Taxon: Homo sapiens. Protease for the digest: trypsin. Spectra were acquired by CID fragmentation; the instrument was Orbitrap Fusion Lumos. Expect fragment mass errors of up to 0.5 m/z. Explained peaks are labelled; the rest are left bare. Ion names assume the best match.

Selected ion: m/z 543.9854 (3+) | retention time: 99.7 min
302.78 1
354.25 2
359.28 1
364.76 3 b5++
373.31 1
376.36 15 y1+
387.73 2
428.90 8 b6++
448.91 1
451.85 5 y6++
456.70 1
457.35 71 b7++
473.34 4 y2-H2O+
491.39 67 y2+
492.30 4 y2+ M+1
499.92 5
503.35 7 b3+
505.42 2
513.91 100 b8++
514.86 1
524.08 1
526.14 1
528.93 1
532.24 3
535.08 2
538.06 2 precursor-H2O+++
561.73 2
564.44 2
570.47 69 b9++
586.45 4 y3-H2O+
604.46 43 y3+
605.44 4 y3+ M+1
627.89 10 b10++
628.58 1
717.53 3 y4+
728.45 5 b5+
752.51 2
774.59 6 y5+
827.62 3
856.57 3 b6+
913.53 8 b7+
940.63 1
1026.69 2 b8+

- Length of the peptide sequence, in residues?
  11 residues in total.

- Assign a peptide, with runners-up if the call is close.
  (+229.16)-AMAPQQGLLDK(+229.16) 0.99

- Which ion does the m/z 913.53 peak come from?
  The signal at m/z 913.53 is annotated b7+: the first 7 residues (AMAPQQG), charge 1+.

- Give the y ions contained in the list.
  y1, y2, y3, y4, y5 and y6.

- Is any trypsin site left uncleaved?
  No missed cleavages.